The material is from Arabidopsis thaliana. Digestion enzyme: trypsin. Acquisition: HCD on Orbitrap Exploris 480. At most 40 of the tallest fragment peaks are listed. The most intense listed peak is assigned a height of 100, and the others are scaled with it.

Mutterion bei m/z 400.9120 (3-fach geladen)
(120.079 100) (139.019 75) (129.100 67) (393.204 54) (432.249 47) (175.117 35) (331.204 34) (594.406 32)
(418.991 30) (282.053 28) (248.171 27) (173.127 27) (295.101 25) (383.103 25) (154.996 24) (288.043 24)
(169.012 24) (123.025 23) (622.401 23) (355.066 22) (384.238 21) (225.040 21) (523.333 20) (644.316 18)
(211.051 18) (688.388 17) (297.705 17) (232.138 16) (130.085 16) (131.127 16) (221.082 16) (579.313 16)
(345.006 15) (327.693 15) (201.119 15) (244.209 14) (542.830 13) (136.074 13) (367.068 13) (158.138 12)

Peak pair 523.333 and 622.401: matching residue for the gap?
The peaks are 99.068 apart, matching valine (V) with residue mass 99.068.

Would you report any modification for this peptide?
No.

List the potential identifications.
1) VIRGPVFTVGR: 99%

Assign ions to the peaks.
immonium F at 120.08; y1+ at 175.12; y2+ at 232.14; y3+ at 331.20; y4+ at 432.25; b5+ at 523.33; y5+ at 579.31; a6+ at 594.41; b6+ at 622.40

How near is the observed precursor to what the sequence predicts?
The expected m/z is 400.9119, making the error +0.2 ppm.

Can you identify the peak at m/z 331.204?
The peak at m/z 331.204 belongs to y3+, i.e. the last 3 residues (VGR), charge 1+.

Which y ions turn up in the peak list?
y1, y2, y3, y4 and y5.

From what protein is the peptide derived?
AAA+ ATPase domain-containing protein (At4g02480, A0A178UYB6), residues 159 to 169; it is shared, with other genes numbering 3.